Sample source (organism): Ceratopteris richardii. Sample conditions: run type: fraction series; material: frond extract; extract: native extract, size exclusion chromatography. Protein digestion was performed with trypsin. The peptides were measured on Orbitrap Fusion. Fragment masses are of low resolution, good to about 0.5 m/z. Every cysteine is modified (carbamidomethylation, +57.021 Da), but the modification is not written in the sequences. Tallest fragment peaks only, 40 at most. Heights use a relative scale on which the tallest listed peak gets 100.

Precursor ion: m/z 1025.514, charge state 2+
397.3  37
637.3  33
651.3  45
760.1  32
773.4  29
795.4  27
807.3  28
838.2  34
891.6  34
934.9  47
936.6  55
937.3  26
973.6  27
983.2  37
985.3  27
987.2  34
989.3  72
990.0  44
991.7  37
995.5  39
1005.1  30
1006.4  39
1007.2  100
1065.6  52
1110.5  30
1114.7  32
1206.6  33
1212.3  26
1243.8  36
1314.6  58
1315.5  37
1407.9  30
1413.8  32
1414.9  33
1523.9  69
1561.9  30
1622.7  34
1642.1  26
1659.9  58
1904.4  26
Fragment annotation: y13+ (1523.9); b12+ (1314.6); b15+ (1659.9); y8+ (936.6); y9+ (1065.6); b12+ 13C (1315.5); b11+ (1243.8); y14+ (1622.7); y5+ (637.3); b13+ 13C (1414.9); b13+ (1413.8); b10+ (1114.7); y7+ (807.3); b9+ (985.3); b15-H2O+ (1642.1)
Best candidate: TNVLVSEELEEAVFVDEK [almost certain]
Chemical formula: C90H144N20O34
Taxon: Ceratopteris richardii
Residues the ladder does not order: T1-L4, S6-L9, F14-V15, D16-K18